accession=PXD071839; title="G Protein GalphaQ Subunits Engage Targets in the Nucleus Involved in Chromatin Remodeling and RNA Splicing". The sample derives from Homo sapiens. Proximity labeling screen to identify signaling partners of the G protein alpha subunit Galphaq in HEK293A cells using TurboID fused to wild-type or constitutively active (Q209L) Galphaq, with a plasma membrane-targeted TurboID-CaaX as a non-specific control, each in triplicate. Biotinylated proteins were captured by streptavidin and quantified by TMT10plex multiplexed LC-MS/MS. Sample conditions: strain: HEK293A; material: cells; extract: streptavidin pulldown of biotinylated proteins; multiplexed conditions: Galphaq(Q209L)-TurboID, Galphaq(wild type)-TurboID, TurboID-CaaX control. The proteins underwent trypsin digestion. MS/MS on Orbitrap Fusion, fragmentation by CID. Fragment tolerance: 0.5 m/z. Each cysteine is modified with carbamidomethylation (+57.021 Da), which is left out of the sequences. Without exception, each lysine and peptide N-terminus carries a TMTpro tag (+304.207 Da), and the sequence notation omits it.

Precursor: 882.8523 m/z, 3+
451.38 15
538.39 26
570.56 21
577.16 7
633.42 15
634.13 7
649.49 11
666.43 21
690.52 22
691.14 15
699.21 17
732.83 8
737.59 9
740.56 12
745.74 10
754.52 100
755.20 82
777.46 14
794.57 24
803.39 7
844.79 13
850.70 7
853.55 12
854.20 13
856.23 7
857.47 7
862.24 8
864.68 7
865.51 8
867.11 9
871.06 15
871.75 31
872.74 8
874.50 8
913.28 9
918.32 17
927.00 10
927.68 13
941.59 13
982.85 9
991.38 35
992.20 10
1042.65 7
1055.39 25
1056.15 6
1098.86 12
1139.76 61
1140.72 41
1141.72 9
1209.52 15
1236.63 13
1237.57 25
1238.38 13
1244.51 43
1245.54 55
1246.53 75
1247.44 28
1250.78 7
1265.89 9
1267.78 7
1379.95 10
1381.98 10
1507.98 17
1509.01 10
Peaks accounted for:
451.38	y1+
538.39	y2+
666.43	y3+
794.57	y4+
941.59	y5+
1042.65	y6+
1139.76	y7+
570.56	y7++
1267.78	y8+
737.59	b1+
850.70	b2+
577.16	b6++
1265.89	b7+
633.42	b7++
1379.95	b8+
690.52	b8++
1507.98	b9+
754.52	b9++
853.55	b11++
927.00	b12++
991.38	b13++
1055.39	b14++
1098.86	b15++
649.49	y3-NH3+
777.46	y4-NH3+
1250.78	y8-NH3+
745.74	b9-H2O++
844.79	b11-H2O++
918.32	b12-H2O++
1140.72	y7+ isotope
1509.01	b9+ isotope
Best hit: KLGTSGLNQPTFQQSK
Confidence: very high, 99%
PTMs: only the fixed ones; Molecular formula: C99[13C]21H199N25[15N]6O34; Share of listed intensity explained: 50%; Cleavages seen: 12 of 15; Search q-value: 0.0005; Protein: CCR4-NOT transcription complex subunit 1 (CNOT1, A5YKK6); Protein positions: 808-823